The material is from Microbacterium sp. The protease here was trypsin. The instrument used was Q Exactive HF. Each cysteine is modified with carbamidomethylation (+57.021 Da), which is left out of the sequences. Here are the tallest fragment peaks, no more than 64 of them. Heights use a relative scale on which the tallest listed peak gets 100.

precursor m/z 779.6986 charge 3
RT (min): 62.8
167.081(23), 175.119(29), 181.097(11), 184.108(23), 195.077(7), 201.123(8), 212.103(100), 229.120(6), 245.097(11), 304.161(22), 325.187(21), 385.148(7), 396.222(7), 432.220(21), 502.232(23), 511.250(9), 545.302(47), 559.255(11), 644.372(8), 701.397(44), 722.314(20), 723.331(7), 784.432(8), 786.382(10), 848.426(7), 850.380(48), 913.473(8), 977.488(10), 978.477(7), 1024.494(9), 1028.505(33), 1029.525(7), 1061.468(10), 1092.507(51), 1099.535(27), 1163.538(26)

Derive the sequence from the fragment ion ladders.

The neutral mass is 2336.074 Da for the 3+ precursor at m/z 779.6986.

y series, read from the C-terminus, starting from water plus a proton (19.018):
y1 175.119: +156.101 = R
y2 304.161: +129.042 = E
y3 432.220: +128.059 = Q
y4 545.302: +113.082 = L/I
y5 644.372: +99.070 = V
y6 701.397: +57.025 = G
y7 848.426: +147.029 = M(+15.99)
y8 977.488: +129.062 = E
y9 1092.507: +115.019 = D
y10 1163.538: +71.031 = A
Remaining mass between the last y ion and MH+: 1173.54 = a gap, not read here

We read the b series from the N-terminus, starting from a proton (1.007):
b2 245.097: +244.090 = a gap that could be M(+15.99) + P
b 502.232: +257.135 = a gap that could be A + W, or E + K, or R + T
b 559.255: +57.023 = G
b 722.314: +163.059 = Y
b 850.380: +128.066 = Q
b 1061.468: +211.088 = a gap that could be N + P

Between the cleavages of b 1061.468 and y 1163.538, by the precursor mass: 113.08 = L/I

Combined: [244.090][257.135]GYQ[211.088]LADEM(+15.99)GVLQER. These steps give only the mass of each gap. Any L could be I.

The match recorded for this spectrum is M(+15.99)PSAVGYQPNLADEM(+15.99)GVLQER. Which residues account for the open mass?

The gap of 244.090 is M(+15.99)P, calculated 244.088.
The gap of 257.135 is SAV, calculated 257.138.
The gap of 211.088 is PN, calculated 211.096.
Its calculated mass is 2336.078 Da, and the precursor gives 2336.074.

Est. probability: 0.99
Fragment matches: {"175.119": "y1", "304.161": "y2", "432.220": "y3", "545.302": "y4", "644.372": "y5", "701.397": "y6", "848.426": "y7", "977.488": "y8", "1092.507": "y9", "1163.538": "y10", "245.097": "b2", "502.232": "b5", "559.255": "b6", "722.314": "b7", "850.380": "b8", "1061.468": "b10", "784.432": "y7-CH4SO", "913.473": "y8-CH4SO", "1028.505": "y9-CH4SO", "1099.535": "y10-CH4SO", "181.097": "b2-CH4SO", "385.148": "b4-H2O", "786.382": "b8-CH4SO", "184.108": "PN-CO internal", "212.103": "PN internal", "325.187": "PNL internal", "396.222": "PNLA internal", "511.250": "PNLAD internal"}